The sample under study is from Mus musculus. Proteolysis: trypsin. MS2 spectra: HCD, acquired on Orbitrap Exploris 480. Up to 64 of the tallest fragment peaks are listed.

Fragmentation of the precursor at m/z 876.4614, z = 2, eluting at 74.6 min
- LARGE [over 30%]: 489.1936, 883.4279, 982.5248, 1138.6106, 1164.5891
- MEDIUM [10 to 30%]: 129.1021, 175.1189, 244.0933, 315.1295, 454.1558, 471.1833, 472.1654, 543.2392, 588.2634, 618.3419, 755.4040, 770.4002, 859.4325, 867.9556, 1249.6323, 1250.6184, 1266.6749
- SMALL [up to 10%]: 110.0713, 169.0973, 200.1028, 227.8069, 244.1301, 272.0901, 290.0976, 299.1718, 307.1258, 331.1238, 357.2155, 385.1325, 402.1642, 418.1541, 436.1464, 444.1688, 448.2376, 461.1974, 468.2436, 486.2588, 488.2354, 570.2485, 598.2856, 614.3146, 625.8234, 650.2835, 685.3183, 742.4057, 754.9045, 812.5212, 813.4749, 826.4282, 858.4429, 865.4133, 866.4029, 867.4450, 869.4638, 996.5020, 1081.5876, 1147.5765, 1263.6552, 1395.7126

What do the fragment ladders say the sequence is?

The precursor sits at m/z 876.4614 with charge 2+, so the neutral mass is 1750.908 Da.

For the y series, read from the C-terminus and start from water plus a proton (19.018):
y1 175.1189: +156.1011 = R
y3 448.2376: +273.1187 = maybe C(+57.02) + L/I, or S + W; order not shown
y5 618.3419: +170.1043 = maybe A + V, or G + L/I; order not shown
y6 755.4040: +137.0621 = H
y7 826.4282: +71.0242 = A
y(n) 982.5248: +156.0966 = maybe R, or G + V; order not shown
y(n) 1081.5876: +99.0628 = V
y(n) 1138.6106: +57.0230 = G
y(n) 1266.6749: +128.0643 = Q
y(n) 1395.7126: +129.0377 = E
End of the y ladder to MH+: 356.20 = a stretch that the mass alone does not identify

b fragments, read from the N-terminus, starting with one proton (1.007):
b2 244.1301: +243.1228 = maybe D + K, or R + S; order not shown
b3 357.2155: +113.0854 = L/I
b4 486.2588: +129.0433 = E
b5 614.3146: +128.0558 = Q
b(n) 770.4002: +156.0856 = maybe R, or G + V; order not shown
b(n) 869.4638: +99.0636 = V

b 869.4638 plus y 826.4282 differs from the neutral mass plus two protons by 57.03 = G

From these steps alone: [gap 243.1228]LEQGVVGAH[gap 170.1043][gap 273.1187]R. L is written for L/I.

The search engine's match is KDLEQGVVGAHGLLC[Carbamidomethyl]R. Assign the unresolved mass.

KD accounts for the 243.1228 gap (calc. 243.122).
GL accounts for the 170.1043 gap (calc. 170.106).
LC[Carbamidomethyl] accounts for the 273.1187 gap (calc. 273.115).
The whole peptide comes to 1750.915 Da, against 1750.908 measured.

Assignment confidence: almost certain
Ions assigned: 175.1189 y1, 448.2376 y3, 618.3419 y5, 755.4040 y6, 826.4282 y7, 982.5248 y9, 1081.5876 y10, 1138.6106 y11, 1266.6749 y12, 1395.7126 y13, 754.9045 y14(2+), 244.1301 b2, 357.2155 b3, 486.2588 b4, 614.3146 b5, 770.4002 b7, 869.4638 b8, 1249.6323 y12-17, 468.2436 b4-18, 742.4057 a7, 867.4450 parent-18(2+), 867.9556 parent-17(2+), 315.1295 internal-EQG, 110.0713 imm. H